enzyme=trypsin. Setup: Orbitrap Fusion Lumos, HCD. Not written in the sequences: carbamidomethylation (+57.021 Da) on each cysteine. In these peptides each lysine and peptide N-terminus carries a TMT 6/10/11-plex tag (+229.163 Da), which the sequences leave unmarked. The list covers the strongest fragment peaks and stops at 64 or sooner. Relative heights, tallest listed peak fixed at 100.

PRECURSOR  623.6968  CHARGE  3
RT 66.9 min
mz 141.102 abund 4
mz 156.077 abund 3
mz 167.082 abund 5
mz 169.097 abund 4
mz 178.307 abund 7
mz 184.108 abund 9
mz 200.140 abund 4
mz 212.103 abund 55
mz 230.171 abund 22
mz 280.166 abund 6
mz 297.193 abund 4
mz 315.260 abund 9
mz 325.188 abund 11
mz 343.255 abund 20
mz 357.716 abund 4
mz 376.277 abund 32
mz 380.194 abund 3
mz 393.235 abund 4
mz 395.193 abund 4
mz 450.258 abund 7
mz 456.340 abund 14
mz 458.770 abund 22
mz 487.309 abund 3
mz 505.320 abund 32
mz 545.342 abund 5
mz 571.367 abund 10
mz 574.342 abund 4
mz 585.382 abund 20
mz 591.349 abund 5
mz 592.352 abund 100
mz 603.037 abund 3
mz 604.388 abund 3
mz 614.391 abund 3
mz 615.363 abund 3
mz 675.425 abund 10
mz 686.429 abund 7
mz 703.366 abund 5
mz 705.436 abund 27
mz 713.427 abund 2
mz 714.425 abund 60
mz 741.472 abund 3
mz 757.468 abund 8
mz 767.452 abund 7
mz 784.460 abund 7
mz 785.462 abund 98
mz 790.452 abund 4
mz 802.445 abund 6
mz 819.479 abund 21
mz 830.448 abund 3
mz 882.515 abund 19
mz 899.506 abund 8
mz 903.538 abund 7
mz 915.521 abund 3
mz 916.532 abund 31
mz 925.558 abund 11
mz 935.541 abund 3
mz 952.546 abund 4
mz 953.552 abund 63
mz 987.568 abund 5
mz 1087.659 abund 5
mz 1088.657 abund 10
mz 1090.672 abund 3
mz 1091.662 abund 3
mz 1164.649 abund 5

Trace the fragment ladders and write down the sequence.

The precursor at m/z 623.6968 with charge 3+ has a neutral mass of 1868.069 Da.

y series | from C-terminus | start H2O + H+ (19.018):
y1 376.277: +357.259 = K(+229.16)
y2 505.320: +129.043 = E
y3 592.352: +87.032 = S
y4 705.436: +113.084 = L/I
y5 819.479: +114.043 = N
y6 916.532: +97.053 = P
y7 987.568: +71.036 = A
Remaining mass between the last y ion and MH+: 881.51 = a gap, not read here

We read the b series from the N-terminus, starting from a proton (1.007):
b1 343.255: +342.248 = L/I with the terminal +229.16
b2 456.340: +113.085 = L/I
b3 585.382: +129.042 = E
b4 714.425: +129.043 = E
b5 785.462: +71.037 = A
b6 882.515: +97.053 = P
b7 953.552: +71.037 = A
b9 1164.649: +211.097 = possibly N + P

The sequence assigned to this spectrum is IIEEAPAPNISEK, and its computed mass is 1868.066 Da. The steps do not tell L from I, so the letters chosen there are not shown by the ladders.

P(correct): 0.99
Labelled peaks: 141.102 is AP-CO internal; 169.097 is AP internal; 184.108 is PN-CO internal; 212.103 is PN internal; 230.171 is whole tag; 315.260 is a1; 325.188 is PNI internal; 343.255 is b1; 376.277 is y1; 380.194 is PAPN internal; 450.258 is y6-NH3 2+; 456.340 is b2; 458.770 is y6 2+; 487.309 is y2-H2O; 505.320 is y2; 574.342 is y3-H2O; 585.382 is b3; 592.352 is y3; 686.429 is a4; 705.436 is y4; 714.425 is b4; 757.468 is a5; 767.452 is b5-H2O; 785.462 is b5; 802.445 is y5-NH3; 819.479 is y5; 882.515 is b6; 899.506 is y6-NH3; 916.532 is y6; 925.558 is a7; 935.541 is b7-H2O; 953.552 is b7; 987.568 is y7; 1164.649 is b9